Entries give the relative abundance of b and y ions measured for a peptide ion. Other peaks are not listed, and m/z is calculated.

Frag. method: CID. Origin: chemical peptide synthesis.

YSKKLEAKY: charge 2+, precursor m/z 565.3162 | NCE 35
182.081 1 y1
251.103 2 b2
254.150 1 b4^2+
310.176 2 y2
312.174 1 y5^2+
375.213 1 b6^2+
376.221 1 y6^2+
379.198 2 b3
381.213 10 y3
410.732 1 b7^2+
440.269 9 y7^2+
474.779 100 b8^2+
483.785 14 y8^2+
507.293 2 b4
510.256 3 y4
620.377 3 b5
623.340 5 y5
749.419 14 b6
751.435 8 y6
820.456 11 b7
879.530 3 y7
948.551 2 b8
966.562 2 y8

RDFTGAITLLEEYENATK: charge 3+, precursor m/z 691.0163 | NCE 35
217.124 1 y4^2+
248.160 19 y2
272.135 2 b2
289.140 1 b5^2+
319.198 11 y3
324.659 4 b6^2+
363.177 2 y6^2+
381.201 4 b7^2+
419.204 4 b3
427.698 2 y7^2+
431.725 36 b8^2+
433.241 53 y4
488.267 47 b9^2+
492.219 6 y8^2+
520.251 4 b4
544.809 100 b10^2+
548.761 16 y9^2+
562.283 39 y5
577.273 3 b5
605.304 14 y10^2+
609.330 70 b11^2+
648.310 20 b6
655.827 14 y11^2+
673.851 68 b12^2+
712.369 3 y12^2+
725.346 61 y6
747.888 12 y13^2+
755.383 36 b13^2+
761.394 32 b7
776.399 7 y14^2+
819.904 79 b14^2+
826.923 4 y15^2+
854.389 59 y7
862.442 26 b8
876.926 28 b15^2+
900.457 4 y16^2+
912.444 81 b16^2+
957.970 3 y17^2+
962.968 66 b17^2+
975.526 48 b9
983.432 79 y8
1088.610 19 b10
1096.516 24 y9
1209.600 2 y10
1217.652 4 b11
1346.695 1 b12
1423.731 1 y12
1509.758 1 b13

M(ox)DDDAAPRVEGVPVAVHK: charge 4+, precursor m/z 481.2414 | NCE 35
147.113 3 y1
185.120 6 y5^3+
192.124 1 y3^2+
217.471 2 y6^3+
250.494 1 y7^3+
263.070 3 b2
269.501 3 y8^3+
277.176 1 y5^2+
284.172 4 y2
325.703 100 y6^2+
345.538 1 y10^3+
375.237 21 y7^2+
378.097 4 b3
383.240 9 y3
403.748 5 y8^2+
429.923 24 y12^3+
444.679 8 b8^2+
453.602 13 y13^3+
454.277 38 y4
477.281 1 y14^3+
493.124 8 b4
494.214 6 b9^2+
515.623 9 y15^3+
553.346 17 y5
558.735 20 b10^2+
564.161 9 b5
587.246 85 b11^2+
592.308 26 y17^3+
592.618 26 b17^3+
595.854 5 y11^2+
635.198 12 b6
636.780 68 b12^2+
644.380 16 y12^2+
650.398 49 y6
679.899 7 y13^2+
685.306 7 b13^2+
715.417 1 y14^2+
734.840 4 b14^2+
749.467 6 y7
770.359 2 b15^2+
772.931 1 y15^2+
806.488 1 y8
819.893 1 b16^2+
830.444 1 y16^2+
888.352 1 b8
888.423 1 b17^2+
987.420 1 b9
1116.463 1 b10
1173.484 2 b11
1272.552 1 b12